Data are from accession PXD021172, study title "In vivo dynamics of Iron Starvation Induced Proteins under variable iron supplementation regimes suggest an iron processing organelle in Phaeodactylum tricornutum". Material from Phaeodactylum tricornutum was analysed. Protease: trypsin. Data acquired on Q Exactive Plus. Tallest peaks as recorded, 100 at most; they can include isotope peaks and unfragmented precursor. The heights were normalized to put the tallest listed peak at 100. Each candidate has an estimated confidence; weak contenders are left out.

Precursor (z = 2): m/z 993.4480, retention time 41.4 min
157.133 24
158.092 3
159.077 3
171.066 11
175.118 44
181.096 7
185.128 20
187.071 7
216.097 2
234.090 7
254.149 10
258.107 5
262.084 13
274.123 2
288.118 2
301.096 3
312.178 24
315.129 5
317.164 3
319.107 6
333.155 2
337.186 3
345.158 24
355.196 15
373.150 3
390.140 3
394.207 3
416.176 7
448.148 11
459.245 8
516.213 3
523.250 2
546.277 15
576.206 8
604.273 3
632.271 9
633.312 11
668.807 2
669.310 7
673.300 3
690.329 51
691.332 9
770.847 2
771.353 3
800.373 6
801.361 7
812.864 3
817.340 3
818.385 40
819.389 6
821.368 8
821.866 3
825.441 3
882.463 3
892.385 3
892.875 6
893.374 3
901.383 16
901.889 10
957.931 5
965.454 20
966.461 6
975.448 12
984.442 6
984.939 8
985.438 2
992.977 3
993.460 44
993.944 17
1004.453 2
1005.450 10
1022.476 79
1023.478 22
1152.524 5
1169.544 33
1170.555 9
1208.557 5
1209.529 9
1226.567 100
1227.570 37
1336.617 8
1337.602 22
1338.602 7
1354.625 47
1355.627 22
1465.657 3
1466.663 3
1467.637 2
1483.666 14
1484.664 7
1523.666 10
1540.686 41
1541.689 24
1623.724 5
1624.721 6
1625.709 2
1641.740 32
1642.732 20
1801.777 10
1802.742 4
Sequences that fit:
#1 ALC(cam)TGEQGFGFQGSSFHR | near certain
Molecular formula: C86H124N26O27S
Monoisotopic mass: 1984.8850 Da
Precursor mass error: -1.8 ppm
Cleavages seen: 17 of 17
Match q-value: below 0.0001
From protein: Peptidyl-prolyl cis-trans isomerase (PHATRDRAFT_34933, B7FX39)
Protein positions: 38-55
Organism: Phaeodactylum tricornutum
Ion assignments: 157.133 a2; 158.092 y1-NH3; 159.077 TG internal; 175.118 y1; 185.128 b2; 187.071 GE internal; 234.090 C(cam)T-CO internal; 258.107 EQ internal; 262.084 C(cam)T internal; 274.123 LC(cam) internal; 288.118 TGE internal; 301.096 C(cam)TG-H2O internal; 312.178 y2; 315.129 GEQ internal; 317.164 a3; 319.107 C(cam)TG internal; 333.155 QGF internal; 345.158 b3; 416.176 TGEQ internal; 448.148 C(cam)TGE internal; 459.245 y3; 546.277 y4; 604.273 a6; 632.271 b6; 633.312 y5; 668.807 y12-H2O^2; 673.300 y6-NH3; 690.329 y6; 691.332 y6 13C; 770.847 y14^2; 771.353 y14^2 13C; 800.373 y7-H2O; 801.361 y7-NH3; 812.864 y15-NH3^2; 817.340 b8; 818.385 y7; 819.389 y7 13C; 821.368 y15^2; 821.866 y15^2 13C; 892.385 y16-H2O^2; 892.875 y16-NH3^2; 893.374 y16-NH3^2 13C; 901.383 y16^2; 901.889 y16^2 13C; 957.931 y17^2; 965.454 y8; 966.461 y8 13C; 984.442 precursor-H2O^2; 984.939 precursor-NH3^2; 985.438 precursor-NH3^2 13C; 1005.450 y9-NH3; 1022.476 y9; 1023.478 y9 13C; 1152.524 y10-NH3; 1169.544 y10; 1170.555 y10 13C; 1208.557 y11-H2O; 1209.529 y11-NH3; 1226.567 y11; 1227.570 y11 13C; 1336.617 y12-H2O; 1337.602 y12-NH3; 1338.602 y12-NH3 13C; 1354.625 y12; 1355.627 y12 13C; 1465.657 y13-H2O; 1466.663 y13-H2O 13C; 1483.666 y13; 1484.664 y13 13C; 1523.666 y14-NH3; 1540.686 y14; 1541.689 y14 13C; 1623.724 y15-H2O; 1624.721 y15-H2O 13C; 1641.740 y15; 1642.732 y15 13C; 1801.777 y16